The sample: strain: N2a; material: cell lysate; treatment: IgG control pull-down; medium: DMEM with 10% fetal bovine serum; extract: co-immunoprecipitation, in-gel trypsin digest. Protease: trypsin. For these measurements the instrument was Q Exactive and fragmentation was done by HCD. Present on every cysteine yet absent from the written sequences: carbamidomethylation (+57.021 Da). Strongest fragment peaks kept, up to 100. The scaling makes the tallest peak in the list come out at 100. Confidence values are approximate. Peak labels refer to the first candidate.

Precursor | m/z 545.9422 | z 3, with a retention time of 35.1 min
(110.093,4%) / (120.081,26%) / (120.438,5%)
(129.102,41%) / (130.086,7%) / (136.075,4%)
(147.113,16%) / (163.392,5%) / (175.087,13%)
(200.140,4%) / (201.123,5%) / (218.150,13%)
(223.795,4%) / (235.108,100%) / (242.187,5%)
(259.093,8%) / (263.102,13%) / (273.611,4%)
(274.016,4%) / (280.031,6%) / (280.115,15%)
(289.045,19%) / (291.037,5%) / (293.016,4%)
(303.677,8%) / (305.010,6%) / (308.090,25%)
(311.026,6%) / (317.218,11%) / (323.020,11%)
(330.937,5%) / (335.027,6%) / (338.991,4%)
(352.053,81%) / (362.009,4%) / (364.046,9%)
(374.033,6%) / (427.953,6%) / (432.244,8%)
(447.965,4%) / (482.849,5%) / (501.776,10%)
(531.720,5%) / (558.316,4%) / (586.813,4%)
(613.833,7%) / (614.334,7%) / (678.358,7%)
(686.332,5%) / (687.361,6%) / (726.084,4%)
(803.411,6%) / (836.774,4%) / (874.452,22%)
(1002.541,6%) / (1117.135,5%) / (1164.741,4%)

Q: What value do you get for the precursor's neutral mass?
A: The expression (m/z − 1.00728) × 3 evaluates to 1634.805 Da.

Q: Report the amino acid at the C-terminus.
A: Lysine, written K.

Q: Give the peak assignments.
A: y1 at 147.113, y2 at 218.150, y3 at 317.218, y4 at 432.244, y7 at 803.411, y8 at 874.452, y9 at 1002.541, y9++ at 501.776, y10++ at 558.316, y12++ at 687.361, b2 at 263.102, y1-H2O at 129.102, y1-NH3 at 130.086, y2-H2O at 200.140, y2-NH3 at 201.123, y11-H2O++ at 613.833, y12-H2O++ at 678.358, a2 at 235.108, internal-LK at 242.187, internal-EE at 259.093, immonium F at 120.081, y11-H2O++ M+1 at 614.334

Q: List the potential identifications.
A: DFEELKAEEIDVAK
Probability correct: 0.99

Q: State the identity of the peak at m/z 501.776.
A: The ion at m/z 501.776 is y9++, corresponding to the last 9 residues (KAEEIDVAK), charge 2+.